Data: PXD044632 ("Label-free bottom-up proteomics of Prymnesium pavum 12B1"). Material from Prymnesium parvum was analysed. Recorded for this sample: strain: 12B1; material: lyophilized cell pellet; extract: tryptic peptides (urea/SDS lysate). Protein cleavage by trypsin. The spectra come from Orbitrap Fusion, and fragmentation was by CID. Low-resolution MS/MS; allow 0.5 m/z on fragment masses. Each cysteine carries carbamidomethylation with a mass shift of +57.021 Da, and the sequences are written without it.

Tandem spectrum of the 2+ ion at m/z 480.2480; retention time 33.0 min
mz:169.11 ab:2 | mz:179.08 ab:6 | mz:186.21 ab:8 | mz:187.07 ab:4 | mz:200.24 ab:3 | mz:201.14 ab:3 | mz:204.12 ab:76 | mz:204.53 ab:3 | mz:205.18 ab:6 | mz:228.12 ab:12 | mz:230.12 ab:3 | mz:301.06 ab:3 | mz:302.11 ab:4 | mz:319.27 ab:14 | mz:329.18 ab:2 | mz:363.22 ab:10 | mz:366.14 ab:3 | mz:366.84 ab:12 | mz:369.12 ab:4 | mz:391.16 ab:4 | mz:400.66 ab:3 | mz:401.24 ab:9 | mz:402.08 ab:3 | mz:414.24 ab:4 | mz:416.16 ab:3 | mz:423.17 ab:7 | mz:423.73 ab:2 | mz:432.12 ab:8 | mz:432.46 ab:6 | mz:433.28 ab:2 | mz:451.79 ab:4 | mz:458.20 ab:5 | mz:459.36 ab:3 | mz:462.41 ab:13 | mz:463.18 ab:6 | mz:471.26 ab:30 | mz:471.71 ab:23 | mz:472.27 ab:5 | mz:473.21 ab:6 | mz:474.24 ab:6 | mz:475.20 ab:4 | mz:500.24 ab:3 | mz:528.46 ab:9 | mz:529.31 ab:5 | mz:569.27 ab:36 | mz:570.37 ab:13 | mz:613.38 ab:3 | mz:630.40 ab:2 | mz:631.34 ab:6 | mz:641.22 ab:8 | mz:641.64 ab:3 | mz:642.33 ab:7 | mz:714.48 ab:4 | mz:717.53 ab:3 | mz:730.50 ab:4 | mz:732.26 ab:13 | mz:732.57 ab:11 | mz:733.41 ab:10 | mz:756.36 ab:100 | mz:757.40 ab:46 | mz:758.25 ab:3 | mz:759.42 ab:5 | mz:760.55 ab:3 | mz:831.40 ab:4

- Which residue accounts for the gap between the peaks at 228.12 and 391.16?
  Delta = 163.04; match: tyrosine (Y) (residue mass 163.06).

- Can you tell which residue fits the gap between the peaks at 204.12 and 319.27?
  Observed difference: 115.15. Matching residue: aspartate (D). Residue mass: 115.03.

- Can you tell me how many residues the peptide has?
  Its length is 9 residues.

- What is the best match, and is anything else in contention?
  GGLYHIDGK
Match probability: 99%
Runners-up: none found

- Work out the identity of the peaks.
  204.12 [y(2) +GK] | 319.27 [y(3) +D] | 432.12 [y(4) +I] | 569.27 [y(5) +H] | 732.26 [y(6) +Y] | 366.84 [y(6)++] | 228.12 [b(3) +GGL] | 391.16 [b(4) +Y] | 528.46 [b(5) +H] | 641.22 [b(6) +I] | 756.36 [b(7) +D] | 186.21 [y(2)-H2O] | 302.11 [y(3)-NH3] | 200.24 [a(3)] | 363.22 [a(4)] | 471.26 [precursor-H2O++] | 570.37 [y(5) iso1] | 757.40 [b(7) iso1]

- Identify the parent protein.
  Uncharacterized protein (AB1Y20_017023, A0AB34IB99), residues 185 to 193.